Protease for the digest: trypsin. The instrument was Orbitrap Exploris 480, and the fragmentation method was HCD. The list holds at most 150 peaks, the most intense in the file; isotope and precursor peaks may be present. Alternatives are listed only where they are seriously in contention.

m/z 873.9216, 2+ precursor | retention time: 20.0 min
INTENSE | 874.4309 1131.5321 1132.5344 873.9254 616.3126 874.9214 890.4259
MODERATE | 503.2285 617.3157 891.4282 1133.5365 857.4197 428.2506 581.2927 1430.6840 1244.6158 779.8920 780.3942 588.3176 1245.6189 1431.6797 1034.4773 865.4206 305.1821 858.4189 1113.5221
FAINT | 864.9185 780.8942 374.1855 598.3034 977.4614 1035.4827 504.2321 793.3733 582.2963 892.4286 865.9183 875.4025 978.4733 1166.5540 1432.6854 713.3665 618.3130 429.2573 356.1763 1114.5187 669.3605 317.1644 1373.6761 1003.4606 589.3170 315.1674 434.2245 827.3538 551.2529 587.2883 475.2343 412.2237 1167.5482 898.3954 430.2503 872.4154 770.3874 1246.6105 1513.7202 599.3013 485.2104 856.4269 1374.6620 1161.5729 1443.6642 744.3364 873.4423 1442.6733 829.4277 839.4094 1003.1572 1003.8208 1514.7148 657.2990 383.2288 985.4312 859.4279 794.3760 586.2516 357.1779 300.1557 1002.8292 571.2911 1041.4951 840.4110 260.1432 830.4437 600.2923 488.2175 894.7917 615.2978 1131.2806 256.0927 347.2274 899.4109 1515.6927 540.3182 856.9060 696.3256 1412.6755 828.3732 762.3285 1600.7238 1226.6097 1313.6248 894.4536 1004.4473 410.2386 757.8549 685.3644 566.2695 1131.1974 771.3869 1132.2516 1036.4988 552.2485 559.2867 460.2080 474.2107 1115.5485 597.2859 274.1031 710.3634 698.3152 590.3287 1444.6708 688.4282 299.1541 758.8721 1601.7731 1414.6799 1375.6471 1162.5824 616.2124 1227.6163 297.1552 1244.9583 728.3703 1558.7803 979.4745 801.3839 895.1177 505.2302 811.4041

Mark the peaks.
260.1432 int(MK); 297.1552 int(KGE-H2O); 299.1541 b3-H2O; 300.1557 int(GEL); 305.1821 y3; 315.1674 int(KGE); 317.1644 b3; 356.1763 b4-H2O; 357.1779 b4-H2O 13C; 374.1855 b4; 428.2506 int(KGEL); 429.2573 int(KGEL) 13C; 434.2245 y4; 475.2343 a5; 503.2285 b5; 504.2321 b5 13C; 566.2695 y11++; 581.2927 y5; 582.2963 y5 13C; 586.2516 int(PPDFE); 588.3176 a6; 589.3170 a6 13C; 598.3034 b6-H2O; 599.3013 b6-H2O 13C; 616.3126 b6; 617.3157 b6 13C; 696.3256 y6; 713.3665 b7; 770.3874 b8; 771.3869 b8 13C; 779.8920 y15++; 780.3942 y15++ 13C; 780.8942 y15++ 13C2; 793.3733 y7; 794.3760 y7 13C; 829.4277 a9; 839.4094 b9-H2O; 840.4110 b9-H2O 13C; 857.4197 b9; 858.4189 b9 13C; 859.4279 b9 13C2; 864.9185 parent-H2O++; 865.4206 parent-H2O++ 13C; 865.9183 parent-H2O++ 13C2; 873.9254 parent++; 874.4309 parent++ 13C; 890.4259 y8; 891.4282 y8 13C; 892.4286 y8 13C2; 977.4614 y9; 978.4733 y9 13C; 979.4745 y9 13C2; 1034.4773 y10; 1035.4827 y10 13C; 1113.5221 y11-H2O; 1114.5187 y11-H2O 13C; 1131.5321 y11; 1132.5344 y11 13C; 1133.5365 y11 13C2; 1166.5540 b12; 1167.5482 b12 13C; 1226.6097 y12-H2O; 1227.6163 y12-H2O 13C; 1244.6158 y12; 1245.6189 y12 13C; 1313.6248 b13; 1412.6755 y14-H2O; 1430.6840 y14; 1431.6797 y14 13C; 1432.6854 y14 13C2; 1442.6733 b14; 1443.6642 b14 13C; 1444.6708 b14 13C2; 1558.7803 y15; 1600.7238 b16

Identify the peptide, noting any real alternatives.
{"GMKGELPGSPPDFEASK": "near certain, 99%"}

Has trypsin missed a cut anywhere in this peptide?
Cleavage was missed after K3, for a total of 1.

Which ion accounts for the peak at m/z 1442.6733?
The signal at m/z 1442.6733 corresponds to b14, namely the first 14 residues (GMKGELPGSPPDFE), charge 1+.

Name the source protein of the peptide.
Uncharacterized protein (MXAN_7390, Q1CVS6), residues 110 to 126.